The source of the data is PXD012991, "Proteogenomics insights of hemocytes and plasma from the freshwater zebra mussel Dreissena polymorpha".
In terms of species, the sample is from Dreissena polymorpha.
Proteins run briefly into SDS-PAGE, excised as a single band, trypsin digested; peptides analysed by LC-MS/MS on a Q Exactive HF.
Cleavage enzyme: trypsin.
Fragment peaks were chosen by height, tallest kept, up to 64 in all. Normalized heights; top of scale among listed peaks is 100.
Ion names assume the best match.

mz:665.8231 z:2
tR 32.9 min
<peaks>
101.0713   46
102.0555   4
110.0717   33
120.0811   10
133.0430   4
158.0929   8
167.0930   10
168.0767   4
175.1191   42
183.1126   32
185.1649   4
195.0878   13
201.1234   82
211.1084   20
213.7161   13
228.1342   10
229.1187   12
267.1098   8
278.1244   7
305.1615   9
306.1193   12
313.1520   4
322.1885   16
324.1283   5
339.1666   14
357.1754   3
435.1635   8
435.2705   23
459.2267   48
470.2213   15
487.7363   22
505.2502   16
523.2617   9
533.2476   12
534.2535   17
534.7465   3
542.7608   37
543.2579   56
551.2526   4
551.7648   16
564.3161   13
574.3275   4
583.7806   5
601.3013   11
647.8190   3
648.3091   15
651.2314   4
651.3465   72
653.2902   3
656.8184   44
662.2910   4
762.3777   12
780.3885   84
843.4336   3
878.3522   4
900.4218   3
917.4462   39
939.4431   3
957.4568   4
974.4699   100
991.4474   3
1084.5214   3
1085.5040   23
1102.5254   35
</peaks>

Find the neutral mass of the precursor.
Applying (m/z − 1.00728) × 2 yields 1329.632 Da.

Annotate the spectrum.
[(101.0713, "immonium Q"), (102.0555, "a1"), (110.0717, "immonium H"), (120.0811, "immonium F"), (158.0929, "y1-NH3"), (167.0930, "internal GH-CO"), (175.1191, "y1"), (195.0878, "internal GH"), (201.1234, "a2"), (211.1084, "b2-H2O"), (228.1342, "internal VQ"), (229.1187, "b2"), (267.1098, "internal HE"), (305.1615, "y2-NH3"), (306.1193, "internal GHE-H2O"), (322.1885, "y2"), (324.1283, "internal GHE"), (339.1666, "b3-H2O"), (357.1754, "b3"), (435.2705, "y3"), (459.2267, "y7++"), (487.7363, "y8++"), (523.2617, "a5"), (533.2476, "b5-H2O"), (542.7608, "y9-H2O++"), (543.2579, "y9-NH3++"), (551.2526, "b5"), (551.7648, "y9++"), (564.3161, "y4"), (601.3013, "y10++"), (651.3465, "y5"), (656.8184, "precursor-H2O++"), (662.2910, "b6-H2O"), (762.3777, "y6-H2O"), (780.3885, "y6"), (878.3522, "b8-H2O"), (900.4218, "y7-NH3"), (917.4462, "y7"), (974.4699, "y8"), (991.4474, "b9-H2O"), (1084.5214, "y9-H2O"), (1085.5040, "y9-NH3"), (1102.5254, "y9")]

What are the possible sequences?
EVQGHESELFR
Chance of being right: 99%
Next best: none

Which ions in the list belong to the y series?
y1, y2, y3, y4, y5, y6, y7, y8, y9 and y10.

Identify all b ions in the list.
b2, b3 and b5.

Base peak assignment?
m/z 974.4699 is identified as y8, representing the last 8 residues (GHESELFR), charge 1+.